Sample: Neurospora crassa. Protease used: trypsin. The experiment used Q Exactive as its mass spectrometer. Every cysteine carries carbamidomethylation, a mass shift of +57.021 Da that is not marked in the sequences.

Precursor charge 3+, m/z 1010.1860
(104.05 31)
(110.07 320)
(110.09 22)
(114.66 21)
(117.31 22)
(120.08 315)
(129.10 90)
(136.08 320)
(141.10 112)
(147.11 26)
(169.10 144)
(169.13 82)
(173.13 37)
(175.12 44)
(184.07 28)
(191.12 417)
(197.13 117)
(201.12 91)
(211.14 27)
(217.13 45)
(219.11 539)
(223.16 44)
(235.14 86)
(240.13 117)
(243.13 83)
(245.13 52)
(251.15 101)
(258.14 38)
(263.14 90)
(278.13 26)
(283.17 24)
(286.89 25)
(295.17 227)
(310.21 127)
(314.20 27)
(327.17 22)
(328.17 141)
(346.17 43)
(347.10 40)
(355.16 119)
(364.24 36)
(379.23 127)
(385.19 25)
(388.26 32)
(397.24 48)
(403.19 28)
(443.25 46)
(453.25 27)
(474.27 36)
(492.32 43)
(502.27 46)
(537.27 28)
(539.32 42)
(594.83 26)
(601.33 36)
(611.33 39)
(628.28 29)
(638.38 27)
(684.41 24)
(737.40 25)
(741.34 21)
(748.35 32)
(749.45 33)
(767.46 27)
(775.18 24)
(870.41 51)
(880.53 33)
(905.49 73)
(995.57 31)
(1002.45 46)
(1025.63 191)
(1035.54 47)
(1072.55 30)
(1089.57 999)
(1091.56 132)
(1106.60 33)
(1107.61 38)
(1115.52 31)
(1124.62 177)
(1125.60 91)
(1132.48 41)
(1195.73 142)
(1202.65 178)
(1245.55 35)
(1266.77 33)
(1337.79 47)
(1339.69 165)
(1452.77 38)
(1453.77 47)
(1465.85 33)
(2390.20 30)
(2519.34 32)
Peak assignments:
y1 +R: 175.12
y4 +QAY: 537.27
y8: 905.49
y8++: 453.25
y10 +PS: 1089.57
y11 +L: 1202.65
y12 +H: 1339.69
y13 +L: 1452.77
y18++: 1035.54
b2 +AF: 219.11
b10: 1072.55
y6-H2O++: 346.17
a2: 191.12
int(PA-CO): 141.10
int(PA): 169.10
int(PV-CO): 169.13
int(VT-CO): 173.13
int(PV): 197.13
int(VT): 201.12
int(LP): 211.14
int(LH-CO): 223.16
int(PAA): 240.13
int(LE): 243.13
int(LH): 251.15
int(ADC): 347.10
int(PAAD): 355.16
int(ILH): 364.24
int(PAADCL): 628.28
immonium M: 104.05
immonium H: 110.07
immonium F: 120.08
immonium Y: 136.08
y13 isotope: 1453.77
Top hit: AFLPAADCLLEMMILHLPSPVTAQAYR, strong, 90%
Modified residues: only the fixed ones
Elemental formula: C137H218N34O37S3
Error: -0.7 ppm
Matched intensity: 60%
Backbone bonds with an ion: 10 of 26
Source protein: Elongation factor 2 (cot-3, Q96X45)
Species: Neurospora crassa
Stretches of unproven order: A1-F2, L3-L9, E11-I14, P18-S19, P20-A23, Q24-Y26